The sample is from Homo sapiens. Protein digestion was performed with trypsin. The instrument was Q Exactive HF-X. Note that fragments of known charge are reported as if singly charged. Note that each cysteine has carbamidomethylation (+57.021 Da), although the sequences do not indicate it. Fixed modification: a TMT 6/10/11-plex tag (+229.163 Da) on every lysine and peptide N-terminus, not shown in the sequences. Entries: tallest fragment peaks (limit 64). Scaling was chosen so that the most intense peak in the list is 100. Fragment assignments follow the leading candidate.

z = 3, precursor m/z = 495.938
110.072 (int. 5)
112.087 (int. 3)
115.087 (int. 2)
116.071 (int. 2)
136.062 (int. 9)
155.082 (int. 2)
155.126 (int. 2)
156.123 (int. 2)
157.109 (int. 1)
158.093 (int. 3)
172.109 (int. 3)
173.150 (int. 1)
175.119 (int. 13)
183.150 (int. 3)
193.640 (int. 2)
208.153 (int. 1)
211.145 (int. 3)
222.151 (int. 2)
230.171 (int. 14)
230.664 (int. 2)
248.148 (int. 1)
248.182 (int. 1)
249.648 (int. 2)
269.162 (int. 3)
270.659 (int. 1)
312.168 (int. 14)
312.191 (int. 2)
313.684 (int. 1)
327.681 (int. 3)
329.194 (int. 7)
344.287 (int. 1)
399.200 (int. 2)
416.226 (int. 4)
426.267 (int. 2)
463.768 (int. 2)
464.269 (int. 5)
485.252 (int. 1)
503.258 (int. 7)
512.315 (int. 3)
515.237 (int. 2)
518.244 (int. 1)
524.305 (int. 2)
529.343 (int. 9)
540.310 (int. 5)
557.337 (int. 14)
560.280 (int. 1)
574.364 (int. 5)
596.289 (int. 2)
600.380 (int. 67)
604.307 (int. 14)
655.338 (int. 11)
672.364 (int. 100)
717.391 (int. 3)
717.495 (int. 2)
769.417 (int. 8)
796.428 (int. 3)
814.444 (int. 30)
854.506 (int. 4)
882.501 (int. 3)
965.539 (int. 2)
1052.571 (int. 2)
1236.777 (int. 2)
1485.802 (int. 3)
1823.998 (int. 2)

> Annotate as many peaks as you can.
y1 = 175.12; y3 = 329.19; y4 = 416.23; y5 = 503.26; y6 = 604.31; y7 = 717.39; y8 = 814.44; b1(2+) = 193.64; b2(2+) = 222.15; b3 = 557.34; b4 = 672.36; b5 = 769.42; b6 = 882.50; y1-H2O = 157.11; y1-NH3 = 158.09; y3-NH3 = 312.17; y4-NH3 = 399.20; y5-H2O = 485.25; y8-H2O = 796.43; b2-NH3 = 426.27; b3-NH3 = 540.31; b3-NH3(2+) = 270.66; b4-NH3 = 655.34; b4-H2O(2+) = 327.68; b7-H2O = 965.54; b8-H2O = 1052.57; a3 = 529.34; a6 = 854.51; precursor = 1485.80; internal PG = 155.08; internal PL-CO = 183.15; internal PL = 211.15; internal PLT = 312.19; immonium R-NH3 = 112.09; intact tag = 230.17

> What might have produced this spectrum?
RGNDPLTSSPGR
Reliability: high

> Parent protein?
DNA replication licensing factor MCM2 (MCM2, P49736), residues 19 to 30.

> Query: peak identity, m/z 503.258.
It is y5 at m/z 503.258: the last 5 residues (SSPGR), charge 1+.

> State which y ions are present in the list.
y1, y3, y4, y5, y6, y7 and y8.